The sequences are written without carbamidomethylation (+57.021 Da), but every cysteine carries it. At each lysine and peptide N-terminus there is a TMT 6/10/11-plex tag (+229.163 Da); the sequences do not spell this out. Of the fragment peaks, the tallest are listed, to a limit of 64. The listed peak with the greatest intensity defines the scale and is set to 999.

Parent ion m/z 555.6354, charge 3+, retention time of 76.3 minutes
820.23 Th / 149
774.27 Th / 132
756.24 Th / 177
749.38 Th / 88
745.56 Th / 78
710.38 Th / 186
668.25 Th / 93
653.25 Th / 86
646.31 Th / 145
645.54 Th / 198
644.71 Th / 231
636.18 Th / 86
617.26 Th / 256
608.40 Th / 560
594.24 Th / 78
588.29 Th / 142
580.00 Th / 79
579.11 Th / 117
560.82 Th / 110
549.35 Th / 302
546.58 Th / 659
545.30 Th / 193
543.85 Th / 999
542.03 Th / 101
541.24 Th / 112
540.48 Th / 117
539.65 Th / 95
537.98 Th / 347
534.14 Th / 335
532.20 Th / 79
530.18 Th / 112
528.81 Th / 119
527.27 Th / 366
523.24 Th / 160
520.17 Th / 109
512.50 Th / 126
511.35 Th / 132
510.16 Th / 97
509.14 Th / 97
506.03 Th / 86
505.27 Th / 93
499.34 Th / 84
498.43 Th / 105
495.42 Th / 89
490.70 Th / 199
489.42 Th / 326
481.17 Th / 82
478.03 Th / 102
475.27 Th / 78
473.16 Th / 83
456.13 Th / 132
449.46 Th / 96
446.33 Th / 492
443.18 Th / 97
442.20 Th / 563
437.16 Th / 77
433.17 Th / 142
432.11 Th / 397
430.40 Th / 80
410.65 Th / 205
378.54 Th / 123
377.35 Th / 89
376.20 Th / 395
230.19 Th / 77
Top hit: LSFGDAAQTLWAR (prob. 0.90)
PTMs: only the fixed ones; Calculated mass: 1663.8885 Da; Mass error: -2.5 ppm; Share of listed intensity explained: 30%; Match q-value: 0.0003; From protein: Disco-interacting protein 2-like B (DIP2B, A0A0B8RTS1); Precursor neutral mass: 1663.884 Da; Order not shown by the fragments: L1-S2, F3-D5, A12-R13
Ions assigned: 608.40: b10-H2O++, 446.33: b7++, 432.11: y3, 527.27: y4-H2O, 549.35: a3, 410.65: b6++, 545.30: y4, 710.38: b11++, 820.23: b6, 433.17: y3 iso1, 774.27: y6, 560.82: b9++, 510.16: b8++, 749.38: b5, 430.40: b2, 437.16: b7-H2O++

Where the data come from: The sample material stems from Sus scrofa domesticus. Recorded for this sample: material: lung tissue; tmt mix: control and hydrogen sulfide inhalation lung samples; fraction: fraction 4. Protease used: trypsin. MS instrument: Orbitrap Fusion Lumos | fragmentation: CID. Expect fragment mass errors of up to 0.5 m/z.